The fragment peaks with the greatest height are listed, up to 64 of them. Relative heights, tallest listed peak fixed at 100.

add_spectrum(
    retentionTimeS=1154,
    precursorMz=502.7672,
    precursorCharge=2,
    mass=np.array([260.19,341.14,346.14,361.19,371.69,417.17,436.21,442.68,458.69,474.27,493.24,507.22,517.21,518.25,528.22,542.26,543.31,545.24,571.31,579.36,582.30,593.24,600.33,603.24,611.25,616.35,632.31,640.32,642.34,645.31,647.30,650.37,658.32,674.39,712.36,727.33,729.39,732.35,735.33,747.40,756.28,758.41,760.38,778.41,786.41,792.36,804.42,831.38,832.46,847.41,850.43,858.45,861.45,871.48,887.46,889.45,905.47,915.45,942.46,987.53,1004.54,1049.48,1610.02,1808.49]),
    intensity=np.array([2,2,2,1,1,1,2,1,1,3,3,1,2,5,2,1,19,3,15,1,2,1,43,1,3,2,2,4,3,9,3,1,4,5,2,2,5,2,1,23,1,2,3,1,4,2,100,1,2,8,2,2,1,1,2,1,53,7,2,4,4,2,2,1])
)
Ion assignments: 260.19 (y2 +IK), 543.31 (y5 +PGE), 600.33 (y6 +G), 747.40 (y7 +F), 804.42 (y8 +G), 905.47 (y9 +T), 729.39 (y7-H2O), 786.41 (y8-H2O), 887.46 (y9-H2O), 727.33 (b8-H2O), 1004.54 (prec)
Matches:
1. VTGFGPGEIK 0.99
Mods: none
Molecular formula: C46H73N11O14
Error: -13.9 ppm
Explained intensity: 64%
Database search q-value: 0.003
Protein match: Alpha-1,4 glucan phosphorylase (PDIGIT_LOCUS213, A0A9W4XCY4)
Position in protein: 43-52
Taxon: Periconia digitata
Termini: one end was not made by the enzyme
Order not fixed by the main ion series: P6-E8, I9-K10

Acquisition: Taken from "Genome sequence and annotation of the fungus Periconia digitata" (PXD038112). Sample organism: Periconia digitata. Sample conditions: strain: Y3 (CNCM I-4278); material: mycelium. Digestion of the proteins employed trypsin. Instrument used: timsTOF Pro.